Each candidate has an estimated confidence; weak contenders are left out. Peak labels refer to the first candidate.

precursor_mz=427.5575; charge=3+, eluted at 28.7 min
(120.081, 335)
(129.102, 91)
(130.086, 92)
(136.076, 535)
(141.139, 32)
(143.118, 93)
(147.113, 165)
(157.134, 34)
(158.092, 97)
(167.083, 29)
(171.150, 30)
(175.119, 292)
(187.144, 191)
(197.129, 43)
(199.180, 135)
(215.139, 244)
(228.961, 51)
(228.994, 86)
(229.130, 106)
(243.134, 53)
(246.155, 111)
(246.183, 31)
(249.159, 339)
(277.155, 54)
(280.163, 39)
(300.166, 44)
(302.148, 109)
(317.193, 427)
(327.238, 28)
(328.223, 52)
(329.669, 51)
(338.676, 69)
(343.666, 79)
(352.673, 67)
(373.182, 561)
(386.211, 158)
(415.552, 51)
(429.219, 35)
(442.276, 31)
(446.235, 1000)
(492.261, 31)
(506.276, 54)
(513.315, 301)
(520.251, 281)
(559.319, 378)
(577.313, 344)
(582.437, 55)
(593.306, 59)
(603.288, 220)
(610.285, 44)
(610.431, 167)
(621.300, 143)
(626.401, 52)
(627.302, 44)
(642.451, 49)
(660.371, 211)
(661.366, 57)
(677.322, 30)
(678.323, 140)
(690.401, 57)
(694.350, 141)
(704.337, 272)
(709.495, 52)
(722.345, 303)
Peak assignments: no assignments
Putative IDs: no reliable match

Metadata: The enzyme used for digestion was trypsin. Acquisition details: instrument Orbitrap Exploris 480, fragmentation HCD.